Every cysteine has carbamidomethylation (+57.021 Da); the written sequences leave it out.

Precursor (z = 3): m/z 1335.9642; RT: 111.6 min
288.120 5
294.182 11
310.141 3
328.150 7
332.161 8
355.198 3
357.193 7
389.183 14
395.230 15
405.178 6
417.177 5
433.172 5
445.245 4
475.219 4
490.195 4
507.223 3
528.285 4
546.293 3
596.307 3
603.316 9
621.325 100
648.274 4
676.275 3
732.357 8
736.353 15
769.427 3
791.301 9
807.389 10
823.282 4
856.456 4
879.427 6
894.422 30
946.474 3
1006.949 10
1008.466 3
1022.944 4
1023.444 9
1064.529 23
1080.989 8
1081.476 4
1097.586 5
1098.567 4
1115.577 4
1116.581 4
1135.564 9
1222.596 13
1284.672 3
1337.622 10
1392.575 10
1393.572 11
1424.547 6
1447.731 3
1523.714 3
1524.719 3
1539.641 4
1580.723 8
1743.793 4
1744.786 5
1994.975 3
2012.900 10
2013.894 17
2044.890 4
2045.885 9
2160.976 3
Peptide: GLW(+31.99)LGPLSGTTPAYLTGEFPGDYGWDSAGLSADPETFK, probability 35%; something else, probability 65%
Observed mass: 4004.871 Da
Marked peaks: y2+ at 294.18; y3+ at 395.23; y5+ at 621.33; y6+ at 736.35; y7+ at 807.39; y8+ at 894.42; y10+ at 1064.53; y11+ at 1135.56; y12+ at 1222.60; y13+ at 1337.62; y14+ at 1523.71; y15+ at 1580.72; y16+ at 1743.79; y19+ at 2012.90; y19++ at 1006.95; b3+ at 389.18; b7+ at 769.43; b8+ at 856.46; b11+ at 1115.58; y5-H2O+ at 603.32; internal TGE at 288.12; internal PET-H2O at 310.14; internal PET at 328.15; internal LW(+31.99) at 332.16; internal GPLS at 355.20; internal FPGD at 417.18; internal PGDY at 433.17; internal LW(+31.99)L at 445.25; internal PETF at 475.22; internal PGDYG at 490.20; internal PAYLT at 546.29; internal PGDYGW at 676.28; b11+ M+1 at 1116.58; y14+ M+1 at 1524.72; y16+ M+1 at 1744.79; y19+ M+1 at 2013.89

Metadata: Organism(s): Chlamydomonas reinhardtii. The protein sample was treated with trypsin for digestion. The data come from Orbitrap Exploris 480.